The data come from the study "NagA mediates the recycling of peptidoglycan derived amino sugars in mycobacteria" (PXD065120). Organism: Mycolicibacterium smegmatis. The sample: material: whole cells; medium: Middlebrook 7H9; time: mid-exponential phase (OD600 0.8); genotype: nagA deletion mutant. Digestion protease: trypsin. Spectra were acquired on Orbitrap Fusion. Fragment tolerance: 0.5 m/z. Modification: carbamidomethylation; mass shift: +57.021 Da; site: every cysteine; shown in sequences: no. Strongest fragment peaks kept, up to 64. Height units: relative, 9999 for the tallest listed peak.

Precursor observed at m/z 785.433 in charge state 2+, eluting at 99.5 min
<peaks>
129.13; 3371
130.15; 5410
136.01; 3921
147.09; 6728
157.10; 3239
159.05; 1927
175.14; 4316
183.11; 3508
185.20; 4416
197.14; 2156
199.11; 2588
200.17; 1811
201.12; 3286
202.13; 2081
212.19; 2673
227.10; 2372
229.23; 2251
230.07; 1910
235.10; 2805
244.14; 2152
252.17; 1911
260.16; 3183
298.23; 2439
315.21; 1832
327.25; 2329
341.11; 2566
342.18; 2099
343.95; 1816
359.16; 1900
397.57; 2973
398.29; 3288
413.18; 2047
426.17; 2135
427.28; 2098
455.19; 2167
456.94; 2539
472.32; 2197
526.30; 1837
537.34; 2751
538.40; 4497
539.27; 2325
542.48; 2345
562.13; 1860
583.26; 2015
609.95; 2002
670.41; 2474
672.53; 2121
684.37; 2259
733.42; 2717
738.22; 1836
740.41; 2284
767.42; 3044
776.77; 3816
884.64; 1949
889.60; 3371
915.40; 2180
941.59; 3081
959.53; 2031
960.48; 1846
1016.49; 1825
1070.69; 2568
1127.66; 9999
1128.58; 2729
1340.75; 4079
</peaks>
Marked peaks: 1127.66 y11+, 175.14 y1+, 1340.75 y14+, 776.77 precursor-H2O++, 157.10 y1-H2O+, 941.59 y9+, 767.42 b9-H2O+ or y7-H2O+, 1128.58 y11+ 13C, 212.19 b2-H2O+, 1070.69 y10+, 341.11 y3-H2O+, 327.25 b4-NH3+, 229.23 y2-NH3+, 472.32 y4+, 426.17 b5-NH3+, 672.53 y6+, 884.64 y8+, 359.16 y3+, 343.95 b4+
Call: QTGGVGEGVLAELLAR (confidence 99%)
PTMs: none
Molecular formula: C67H116N20O23
Bond coverage: 10 of 15
Source protein: Transketolase, central region (MSMEG_2467, A0QV69)
Protein positions: 660-675
Species: Mycolicibacterium smegmatis